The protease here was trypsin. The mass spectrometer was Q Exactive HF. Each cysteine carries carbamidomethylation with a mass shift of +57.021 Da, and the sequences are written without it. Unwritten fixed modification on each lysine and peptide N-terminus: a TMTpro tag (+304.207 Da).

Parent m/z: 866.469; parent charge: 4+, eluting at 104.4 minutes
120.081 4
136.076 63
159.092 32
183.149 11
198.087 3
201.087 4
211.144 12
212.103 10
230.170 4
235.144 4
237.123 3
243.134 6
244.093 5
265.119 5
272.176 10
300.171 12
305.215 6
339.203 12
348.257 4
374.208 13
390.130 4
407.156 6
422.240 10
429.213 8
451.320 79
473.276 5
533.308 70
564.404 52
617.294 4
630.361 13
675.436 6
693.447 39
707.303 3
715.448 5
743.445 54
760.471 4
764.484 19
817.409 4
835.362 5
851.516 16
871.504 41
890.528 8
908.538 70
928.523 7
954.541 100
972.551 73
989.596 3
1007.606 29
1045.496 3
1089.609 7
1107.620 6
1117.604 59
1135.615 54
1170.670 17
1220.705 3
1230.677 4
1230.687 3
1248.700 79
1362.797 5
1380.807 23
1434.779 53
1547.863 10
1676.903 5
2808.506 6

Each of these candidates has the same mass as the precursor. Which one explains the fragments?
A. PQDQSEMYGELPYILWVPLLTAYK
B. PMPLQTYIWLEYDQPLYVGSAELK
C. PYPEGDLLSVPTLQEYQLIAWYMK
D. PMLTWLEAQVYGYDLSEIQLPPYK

Answer: B, PMPLQTYIWLEYDQPLYVGSAELK.

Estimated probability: 0.99
Explained peaks: 136.076 (imm Y) | 159.092 (imm W) | 183.149 (PL-CO internal) | 201.087 (AE internal) | 211.144 (PL internal) | 237.123 (TY-CO internal) | 243.134 (LE internal) | 244.093 (DQ internal) | 265.119 (TY internal) | 272.176 (IW-CO internal) | 300.171 (IW internal) | 305.215 (whole tag) | 339.203 (PLQ internal) | 374.208 (PLY internal) | 407.156 (YDQ internal) | 429.213 (WLE internal) | 451.320 (y1) | 473.276 (PLYV internal) | 533.308 (b2) | 564.404 (y2) | 630.361 (b3) | 675.436 (y3-H2O) | 693.447 (y3) | 715.448 (a4) | 743.445 (b4) | 764.484 (y4) | 851.516 (y5) | 871.504 (b5) | 890.528 (y6-H2O) | 908.538 (y6) | 954.541 (b6-H2O) | 972.551 (b6) | 989.596 (y7-H2O) | 1007.606 (y7) | 1107.620 (a7) | 1117.604 (b7-H2O) | 1135.615 (b7) | 1170.670 (y8) | 1220.705 (a8) | 1230.687 (b8-H2O) | 1248.700 (b8) | 1362.797 (y10-H2O) | 1380.807 (y10) | 1434.779 (b9) | 1547.863 (b10) | 1676.903 (b11)